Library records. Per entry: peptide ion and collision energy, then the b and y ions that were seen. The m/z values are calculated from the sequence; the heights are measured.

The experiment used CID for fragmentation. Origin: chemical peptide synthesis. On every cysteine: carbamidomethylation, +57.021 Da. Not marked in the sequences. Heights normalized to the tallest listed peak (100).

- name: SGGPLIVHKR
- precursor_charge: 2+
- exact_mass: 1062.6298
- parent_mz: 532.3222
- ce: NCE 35
M/Z	Abund [%]	assignment
175.119	16	y1
299.135	4	b4
303.214	16	y2
326.716	2	y5++
381.219	2	b8++
383.258	4	y6++
412.219	29	b5
431.785	75	y7++
440.273	56	y3
445.266	3	b9++
460.295	58	y8++
488.806	33	y9++
525.303	18	b6
539.341	100	y4
624.372	11	b7
652.425	52	y5
761.430	13	b8
765.509	11	y6
862.562	5	y7
889.525	27	b9
919.584	2	y8
//

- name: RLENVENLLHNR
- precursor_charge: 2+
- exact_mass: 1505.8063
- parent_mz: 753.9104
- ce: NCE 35
M/Z	Abund [%]	assignment
270.192	23	b2
289.162	15	y2
371.198	31	b6++
383.720	23	y6++
399.235	54	b3
426.221	31	y3
428.220	15	b7++
448.241	31	y7++
484.762	23	b8++
513.278	31	b4
539.305	31	y4
541.304	23	b9++
554.797	31	y9++
609.833	38	b10++
612.346	31	b5
619.318	8	y10++
652.389	54	y5
666.855	62	b11++
675.860	92	y11++
741.389	100	b6
766.432	100	y6
855.432	46	b7
895.474	38	y7
968.516	38	b8
994.543	31	y8
1081.600	100	b9
1108.586	77	y9
1218.659	38	b10
1237.628	8	y10
1332.702	62	b11
1350.712	38	y11
//

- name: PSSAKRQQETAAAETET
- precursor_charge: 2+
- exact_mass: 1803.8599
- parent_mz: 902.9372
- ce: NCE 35
M/Z	Abund [%]	assignment
343.161	1	b4
471.256	2	b5
479.198	6	y4
550.235	9	y5
592.805	5	b11++
627.357	5	b6
628.323	11	b12++
663.842	21	b13++
667.813	2	y12++
692.310	3	y7
728.363	42	b14++
731.860	2	y13++
755.416	10	b7
767.379	4	y14++
778.887	30	b15++
793.357	4	y8
810.895	7	y15++
843.408	100	b16++
854.411	6	y16++
883.474	5	b8
1012.517	12	b9
1113.565	8	b10
1184.602	15	b11
1255.639	15	b12
1326.676	8	b13
1334.618	4	y12
1455.719	4	b14
1462.713	1	y13
//

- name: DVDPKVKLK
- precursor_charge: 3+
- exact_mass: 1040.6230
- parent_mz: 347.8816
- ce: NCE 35
M/Z	Abund [%]	assignment
215.103	18	b2
327.676	2	b6++
330.130	26	b3
356.758	100	y6++
414.271	47	y7++
463.805	3	y8++
487.360	3	y4
//

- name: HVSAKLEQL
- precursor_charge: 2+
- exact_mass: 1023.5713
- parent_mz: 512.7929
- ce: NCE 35
M/Z	Abund [%]	assignment
237.135	36	b2
260.160	3	y2
318.695	1	b6++
324.167	2	b3
383.216	3	b7++
389.203	1	y3
395.204	3	b4
447.246	13	b8++
502.287	2	y4
523.299	2	b5
630.382	4	y5
636.383	3	b6
701.419	5	y6
765.425	13	b7
788.451	100	y7
887.520	18	y8
893.484	2	b8
//

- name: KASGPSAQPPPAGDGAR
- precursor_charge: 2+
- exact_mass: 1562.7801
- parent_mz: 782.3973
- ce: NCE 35
M/Z	Abund [%]	assignment
287.171	1	b3
303.178	12	y3
364.190	2	b8++
418.204	1	y4
441.246	2	b5
475.226	3	y5
528.278	4	b6
599.315	7	b7
610.805	1	y13++
631.312	2	b14++
639.315	2	y14++
643.316	4	y7
659.823	2	b15++
682.831	2	y15++
695.341	2	b16++
718.350	2	y16++
727.373	34	b8
740.369	9	y8
824.426	3	b9
837.421	100	y9
921.479	2	b10
965.480	9	y10
1036.517	3	y11
1089.569	2	b12
1220.602	5	y13
1261.617	14	b14
1277.623	2	y14
1364.655	3	y15
1389.676	3	b16
1435.692	2	y16
//

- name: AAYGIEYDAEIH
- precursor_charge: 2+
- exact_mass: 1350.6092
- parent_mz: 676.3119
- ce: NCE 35
M/Z	Abund [%]	assignment
269.161	3	y2
306.145	4	b3
363.166	12	b4
374.169	2	y6++
398.203	6	y3
469.241	8	y4
476.250	23	b5
495.232	2	y8++
584.267	14	y5
605.293	100	b6
640.793	4	y11++
747.331	38	y6
768.356	8	b7
876.373	80	y7
883.383	5	b8
954.420	6	b9
989.457	12	y8
1046.479	22	y9
1083.463	3	b10
1196.547	5	b11
1209.542	3	y10
//

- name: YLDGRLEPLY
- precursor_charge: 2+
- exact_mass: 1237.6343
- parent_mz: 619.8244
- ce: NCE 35
M/Z	Abund [%]	assignment
182.081	4	y1
277.155	8	b2
295.165	6	y2
392.218	65	y3
472.745	18	b8++
521.261	5	y4
529.287	94	b9++
538.293	5	y9++
605.304	4	b5
718.388	6	b6
847.467	100	y7
944.484	7	b8
962.494	30	y8
1057.568	17	b9
//

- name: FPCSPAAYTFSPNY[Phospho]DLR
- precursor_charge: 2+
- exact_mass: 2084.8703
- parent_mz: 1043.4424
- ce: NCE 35
M/Z	Abund [%]	assignment
403.230	3	y3
405.159	8	b3
492.191	12	b4
546.232	1	y8++
589.244	2	b5
646.260	4	y4
660.281	9	b6
713.806	5	y11++
731.318	16	b7
749.324	2	y12++
760.303	5	y5
797.851	6	y13++
841.367	5	y14++
857.355	66	y6
894.381	27	b8
921.382	8	y15++
944.387	100	y7
969.908	29	y16++
995.429	24	b9
1091.456	37	y8
1142.498	25	b10
1192.503	95	y9
1229.530	9	b11
1326.582	2	b12
1355.567	48	y10
1426.604	27	y11
1440.625	2	b13
1497.641	12	y12
1594.694	47	y13
1681.726	11	y14
1683.655	4	b14
1798.682	18	b15
1841.756	2	y15
1911.766	3	b16
//